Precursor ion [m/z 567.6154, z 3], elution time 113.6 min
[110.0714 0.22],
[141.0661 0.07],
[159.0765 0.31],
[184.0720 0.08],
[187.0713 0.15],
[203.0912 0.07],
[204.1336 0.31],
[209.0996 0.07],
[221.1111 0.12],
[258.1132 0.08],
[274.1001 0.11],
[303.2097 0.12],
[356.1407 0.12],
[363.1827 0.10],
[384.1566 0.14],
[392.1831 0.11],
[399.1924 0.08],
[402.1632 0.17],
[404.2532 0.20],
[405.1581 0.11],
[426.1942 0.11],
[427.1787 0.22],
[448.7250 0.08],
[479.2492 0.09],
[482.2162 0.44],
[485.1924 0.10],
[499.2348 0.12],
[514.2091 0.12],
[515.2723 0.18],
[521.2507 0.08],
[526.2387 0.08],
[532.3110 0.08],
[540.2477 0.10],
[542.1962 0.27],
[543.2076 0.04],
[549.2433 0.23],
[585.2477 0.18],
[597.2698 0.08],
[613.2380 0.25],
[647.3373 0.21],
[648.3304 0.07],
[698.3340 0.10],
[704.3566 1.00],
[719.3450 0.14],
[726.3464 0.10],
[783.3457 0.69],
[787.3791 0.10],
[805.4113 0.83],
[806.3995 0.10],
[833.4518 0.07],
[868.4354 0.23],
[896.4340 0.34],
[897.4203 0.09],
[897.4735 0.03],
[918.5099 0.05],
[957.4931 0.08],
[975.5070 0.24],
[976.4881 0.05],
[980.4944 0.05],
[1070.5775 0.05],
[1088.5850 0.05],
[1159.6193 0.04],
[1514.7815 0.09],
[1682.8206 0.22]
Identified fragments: 204.1336 y2, 404.2532 y4, 532.3110 y5, 647.3373 y6, 704.3566 y7, 805.4113 y8, 975.5070 y10, 1088.5850 y11, 1159.6193 y12, 1514.7815 y15, 187.0713 b2, 258.1132 b3, 542.1962 b5, 613.2380 b6, 783.3457 b8, 392.1831 b8 2+, 896.4340 b9, 448.7250 b9 2+, 499.2348 b10 2+, 515.2723 y5-NH3, 787.3791 y8-H2O, 957.4931 y10-H2O, 479.2492 y10-H2O 2+, 1070.5775 y11-H2O, 549.2433 b6-CH4SO, 719.3450 b8-CH4SO, 159.0765 a2, 514.2091 a5, 585.2477 a6, 868.4354 a9, 356.1407 AM(ox)H internal, 402.1632 TGDQ internal, 427.1787 AAM(ox)H internal, 110.0714 imm H
Sequences that fit:
- DAAM(ox)HALGLTGDQTVGK: near certain, 99%
Modified residues: oxidation on M4
Elemental formula: C70H117N21O26S
Bonds covered: 12 of 16
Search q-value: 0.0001
Residues whose order the peaks leave open: D1-A2, M4-H5, T14-V15, G16-K17

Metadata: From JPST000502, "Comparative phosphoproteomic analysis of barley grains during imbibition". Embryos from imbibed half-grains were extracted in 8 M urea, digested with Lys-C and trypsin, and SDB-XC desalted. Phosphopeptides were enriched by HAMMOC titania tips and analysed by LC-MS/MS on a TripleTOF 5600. The sample: organism: Hordeum vulgare; strain: Golden Promise; material: embryo; extract: phosphopeptide enrichment (HAMMOC, titania). Protease: trypsin. MS instrument: TripleTOF 5600.